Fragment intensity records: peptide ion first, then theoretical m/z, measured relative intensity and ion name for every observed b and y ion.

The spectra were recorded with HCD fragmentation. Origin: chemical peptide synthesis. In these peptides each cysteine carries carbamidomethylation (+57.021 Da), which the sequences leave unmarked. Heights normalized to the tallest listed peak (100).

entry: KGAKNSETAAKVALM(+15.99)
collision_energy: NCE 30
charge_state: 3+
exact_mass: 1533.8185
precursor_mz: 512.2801
peak_list:
- [166.053, 100, "y1"]
- [648.375, 39, "y6"]
- [685.394, 34, "b14 2+"]
- [703.869, 33, "y14 2+"]
- [719.412, 31, "y7"]
- [628.852, 26, "b13 2+"]
- [820.460, 25, "y8"]
- [279.137, 16, "y2"]
- [358.190, 13, "b7 2+"]
- [593.333, 13, "b12 2+"]
- [577.338, 12, "y5"]
- [408.714, 12, "b8 2+"]
- [444.233, 10, "b9 2+"]
- [715.373, 10, "b7"]
- [350.174, 7, "y3"]
- [543.799, 7, "b11 2+"]
- [449.243, 6, "y4"]
- [410.733, 6, "y8 2+"]
- [958.495, 5, "b10"]
- [257.161, 5, "b3"]
- [816.421, 4, "b8"]
- [639.840, 4, "y12 2+"]
- [479.751, 4, "b10 2+"]
- [385.256, 3, "b4"]
- [360.210, 3, "y7 2+"]
- [1036.534, 3, "y10"]
- [586.331, 3, "b6"]
- [293.669, 2, "b6 2+"]
- [186.124, 2, "b2"]

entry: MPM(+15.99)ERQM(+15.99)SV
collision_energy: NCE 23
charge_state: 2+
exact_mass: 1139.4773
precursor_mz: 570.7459
peak_list:
- [505.226, 100, "y8 2+"]
- [512.206, 23, "b8 2+"]
- [468.690, 18, "b7 2+"]
- [912.391, 17, "y7"]
- [1009.444, 16, "y8"]
- [456.699, 10, "y7 2+"]
- [765.356, 8, "y6"]
- [636.313, 6, "y5"]
- [936.374, 6, "b7"]
- [205.118, 5, "y2"]
- [229.101, 4, "b2"]
- [480.212, 4, "y4"]
- [661.280, 3, "b5"]
- [789.338, 2, "b6"]

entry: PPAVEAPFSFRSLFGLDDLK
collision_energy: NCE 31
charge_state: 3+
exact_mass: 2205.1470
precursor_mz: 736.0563
peak_list:
- [973.986, 100, "b18 2+"]
- [260.197, 73, "y2"]
- [147.113, 38, "y1"]
- [1055.054, 35, "y19 2+"]
- [921.475, 33, "y16 2+"]
- [971.009, 30, "y17 2+"]
- [821.435, 28, "y14 2+"]
- [1006.528, 25, "y18 2+"]
- [1007.541, 22, "y9"]
- [856.954, 19, "y15 2+"]
- [916.473, 17, "b17 2+"]
- [375.224, 14, "y3"]
- [365.218, 13, "b4"]
- [1030.528, 13, "b19 2+"]
- [266.150, 12, "b3"]
- [565.298, 10, "b6"]
- [494.261, 10, "b5"]
- [773.906, 9, "b14 2+"]
- [858.959, 8, "b16 2+"]
- [802.417, 7, "b15 2+"]
- [195.113, 6, "b2"]
- [660.356, 6, "y6"]
- [490.251, 6, "y4"]
- [807.425, 4, "y7"]
- [920.509, 4, "y8"]
- [600.314, 4, "b11 2+"]
- [700.372, 3, "b13 2+"]
- [809.419, 2, "b8"]

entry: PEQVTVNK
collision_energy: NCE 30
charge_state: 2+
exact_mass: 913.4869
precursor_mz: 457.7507
peak_list:
- [817.441, 100, "y7"]
- [227.103, 100, "b2"]
- [355.161, 93, "b3"]
- [688.399, 90, "y6"]
- [261.156, 67, "y2"]
- [560.340, 55, "y5"]
- [461.272, 54, "y4"]
- [147.113, 45, "y1"]
- [454.230, 32, "b4"]
- [360.224, 23, "y3"]
- [555.277, 16, "b5"]
- [654.346, 14, "b6"]
- [768.389, 6, "b7"]

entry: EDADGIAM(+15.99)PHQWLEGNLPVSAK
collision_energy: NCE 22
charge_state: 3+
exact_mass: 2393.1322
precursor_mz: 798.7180
peak_list:
- [897.454, 100, "y16 2+"]
- [788.418, 88, "y14 2+"]
- [861.935, 36, "y15 2+"]
- [245.077, 31, "b2"]
- [982.507, 29, "y18 2+"]
- [785.452, 28, "y8"]
- [431.141, 23, "b4"]
- [501.303, 22, "y5"]
- [601.246, 22, "b6"]
- [914.494, 21, "y9"]
- [1075.539, 19, "y20 2+"]
- [316.114, 15, "b3"]
- [147.113, 13, "y1"]
- [953.996, 10, "y17 2+"]
- [305.182, 9, "y3"]
- [488.162, 6, "b5"]

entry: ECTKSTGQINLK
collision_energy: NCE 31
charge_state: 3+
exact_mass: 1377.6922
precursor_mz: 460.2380
peak_list:
- [487.324, 100, "y4"]
- [374.240, 59, "y3"]
- [672.404, 53, "y6"]
- [545.317, 39, "y10 2+"]
- [860.484, 38, "y8"]
- [147.113, 37, "y1"]
- [494.793, 25, "y9 2+"]
- [615.382, 24, "y5"]
- [260.197, 23, "y2"]
- [625.332, 20, "y11 2+"]
- [773.452, 12, "y7"]
- [290.081, 8, "b2"]
- [244.166, 6, "y4 2+"]
- [764.324, 6, "b7"]
- [560.259, 5, "b10 2+"]
- [387.229, 4, "y7 2+"]
- [308.195, 4, "y5 2+"]

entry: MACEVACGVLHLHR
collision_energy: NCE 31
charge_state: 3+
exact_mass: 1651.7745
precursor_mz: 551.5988
peak_list:
- [725.856, 100, "y12 2+"]
- [531.785, 66, "y9 2+"]
- [581.319, 65, "y10 2+"]
- [761.374, 58, "y13 2+"]
- [645.840, 54, "y11 2+"]
- [562.321, 30, "y4"]
- [1062.562, 29, "y9"]
- [675.405, 29, "y5"]
- [831.495, 27, "y7"]
- [203.085, 26, "b2"]
- [496.266, 25, "y8 2+"]
- [991.525, 20, "y8"]
- [175.119, 19, "y1"]
- [312.178, 18, "y2"]
- [425.262, 17, "y3"]
- [363.116, 16, "b3"]
- [1161.631, 9, "y10"]
- [416.251, 6, "y7 2+"]
- [492.158, 6, "b4"]
- [774.473, 5, "y6"]
- [338.206, 5, "y5 2+"]
- [281.664, 4, "y4 2+"]
- [591.227, 2, "b5"]
- [1290.674, 2, "y11"]
- [387.740, 1, "y6 2+"]

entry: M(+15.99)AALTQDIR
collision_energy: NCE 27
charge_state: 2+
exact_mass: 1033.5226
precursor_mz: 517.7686
peak_list:
- [219.080, 100, "b2"]
- [816.457, 94, "y7"]
- [745.420, 90, "y6"]
- [632.336, 89, "y5"]
- [288.203, 82, "y2"]
- [290.117, 74, "b3"]
- [531.289, 25, "y4"]
- [887.495, 20, "y8"]
- [403.201, 11, "b4"]
- [175.119, 9, "y1"]
- [747.334, 6, "b7"]
- [504.249, 4, "b5"]
- [266.148, 3, "y4 2+"]
- [316.672, 3, "y5 2+"]
- [373.214, 2, "y6 2+"]
- [408.732, 2, "y7 2+"]
- [860.418, 1, "b8"]

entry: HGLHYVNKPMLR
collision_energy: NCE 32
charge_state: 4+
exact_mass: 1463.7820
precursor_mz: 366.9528
peak_list:
- [516.296, 100, "y4"]
- [445.231, 54, "b4"]
- [419.243, 51, "y3"]
- [308.172, 40, "b3"]
- [175.119, 36, "y1"]
- [258.652, 28, "y4 2+"]
- [195.088, 28, "b2"]
- [288.203, 25, "y2"]
- [304.651, 21, "b5 2+"]
- [758.434, 19, "y6"]
- [223.119, 17, "b4 2+"]
- [608.294, 14, "b5"]
- [644.391, 9, "y5"]
- [411.206, 6, "b7 2+"]
- [379.721, 5, "y6 2+"]
- [354.185, 5, "b6 2+"]
- [443.248, 4, "y11 3+"]
- [429.255, 3, "y7 2+"]
- [707.362, 2, "b6"]
- [857.503, 2, "y7"]
- [821.405, 2, "b7"]